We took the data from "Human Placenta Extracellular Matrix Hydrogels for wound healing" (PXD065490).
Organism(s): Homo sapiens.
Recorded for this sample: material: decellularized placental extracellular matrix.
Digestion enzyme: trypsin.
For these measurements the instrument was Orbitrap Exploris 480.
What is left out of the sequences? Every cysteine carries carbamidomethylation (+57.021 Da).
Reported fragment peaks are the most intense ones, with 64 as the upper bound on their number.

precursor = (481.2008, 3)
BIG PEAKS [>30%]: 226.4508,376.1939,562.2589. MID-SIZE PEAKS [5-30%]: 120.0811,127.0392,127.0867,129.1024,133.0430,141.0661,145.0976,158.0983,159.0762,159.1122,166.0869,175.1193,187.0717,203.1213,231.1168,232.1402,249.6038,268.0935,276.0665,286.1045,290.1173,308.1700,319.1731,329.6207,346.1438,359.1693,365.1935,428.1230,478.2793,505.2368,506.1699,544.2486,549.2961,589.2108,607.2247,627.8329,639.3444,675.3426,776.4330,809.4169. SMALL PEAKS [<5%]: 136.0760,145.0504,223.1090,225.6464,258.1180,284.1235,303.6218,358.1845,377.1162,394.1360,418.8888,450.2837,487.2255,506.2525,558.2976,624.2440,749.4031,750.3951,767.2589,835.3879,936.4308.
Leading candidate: MVDCTCLGEGSGR (prob. 0.99)
Calculated monoisotopic mass: 1440.5796 Da
Matched intensity: 57%
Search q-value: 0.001
Protein: Fibronectin (FN1, P02751)
Location: 210-222
Taxon: Homo sapiens
Precursor neutral mass: 1440.581 Da
Matched peaks: y6 = 562.2589, y4 = 376.1939, imm C(cam) = 133.0430, y5 = 505.2368, y7 = 675.3426, a2 = 203.1213, int(GE-CO) = 159.0762, int(GE) = 187.0717, y6-H2O = 544.2486, b2 = 231.1168, y1 = 175.1193, b3 = 346.1438, int(DC) = 276.0665, y2 = 232.1402, b4 = 506.1699, y4-NH3 = 359.1693, b5-H2O = 589.2108, y3 = 319.1731, b5 = 607.2247, y4-H2O = 358.1845, int(DCT) = 377.1162, b6 = 767.2589, y9 = 936.4308, y5-H2O = 487.2255